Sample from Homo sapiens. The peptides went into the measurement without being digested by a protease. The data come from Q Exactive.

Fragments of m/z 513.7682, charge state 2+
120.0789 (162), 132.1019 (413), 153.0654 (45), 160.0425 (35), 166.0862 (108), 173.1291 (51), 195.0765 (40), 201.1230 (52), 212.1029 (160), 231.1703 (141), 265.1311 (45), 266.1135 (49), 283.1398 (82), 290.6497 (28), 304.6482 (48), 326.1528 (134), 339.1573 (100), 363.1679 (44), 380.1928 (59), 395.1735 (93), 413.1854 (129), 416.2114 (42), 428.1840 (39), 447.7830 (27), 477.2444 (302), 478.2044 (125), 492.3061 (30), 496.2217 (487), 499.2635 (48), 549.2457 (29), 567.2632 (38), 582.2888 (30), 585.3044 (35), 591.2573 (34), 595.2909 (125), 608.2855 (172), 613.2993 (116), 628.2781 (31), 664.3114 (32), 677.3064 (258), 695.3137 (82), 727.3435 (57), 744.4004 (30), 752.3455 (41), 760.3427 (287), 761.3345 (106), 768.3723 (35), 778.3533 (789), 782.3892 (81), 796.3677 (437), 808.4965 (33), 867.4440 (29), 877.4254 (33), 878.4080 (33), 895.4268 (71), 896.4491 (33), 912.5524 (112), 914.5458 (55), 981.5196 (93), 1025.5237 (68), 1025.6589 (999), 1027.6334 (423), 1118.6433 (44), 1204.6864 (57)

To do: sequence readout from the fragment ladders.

Neutral precursor mass: 1025.522 Da, from m/z 513.7682 at charge 2+.

The y series is read from the C-terminus and starts from water plus a proton (19.018):
y1 132.1019: +113.0841 = L/I
y2 231.1703: +99.0684 = V
y ion 744.4004: +513.2301 = a gap, left open
Gap from the last y ion to MH+: 282.13 = a gap, left open

b fragments, read from the N-terminus, starting with one proton (1.007):
b2 212.1029: +211.0956 = tentatively N + P, order unknown
b3 283.1398: +71.0369 = A
b4 380.1928: +97.0530 = P
b5 477.2444: +97.0516 = P
b6 608.2855: +131.0411 = M
b7 695.3137: +87.0282 = S
b8 796.3677: +101.0540 = T
b9 895.4268: +99.0591 = V
End of the b ladder to MH+ - H2O: 113.09 = L/I

From these steps alone: (211.0956 Da)APPMSTVL. L stands for leucine or isoleucine, which have the same mass.

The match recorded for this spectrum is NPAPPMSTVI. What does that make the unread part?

211.0956 = NP (calculated 211.096)
The peptide's calculated mass is 1025.522 Da.

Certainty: 99%
Ions assigned: 132.1019 (y1), 173.1291 (int TV-CO), 195.0765 (b2-NH3), 201.1230 (int TV), 212.1029 (b2), 231.1703 (y2), 265.1311 (b3-H2O), 266.1135 (b3-NH3), 283.1398 (b3), 326.1528 (int PPM), 363.1679 (b4-NH3), 380.1928 (b4), 413.1854 (int PPMS), 477.2444 (b5), 591.2573 (b6-NH3), 608.2855 (b6), 613.2993 (int PPMSTV), 677.3064 (b7-H2O), 695.3137 (b7), 744.4004 (y7), 768.3723 (a8), 778.3533 (b8-H2O), 796.3677 (b8), 867.4440 (a9), 877.4254 (b9-H2O), 878.4080 (b9-NH3), 895.4268 (b9)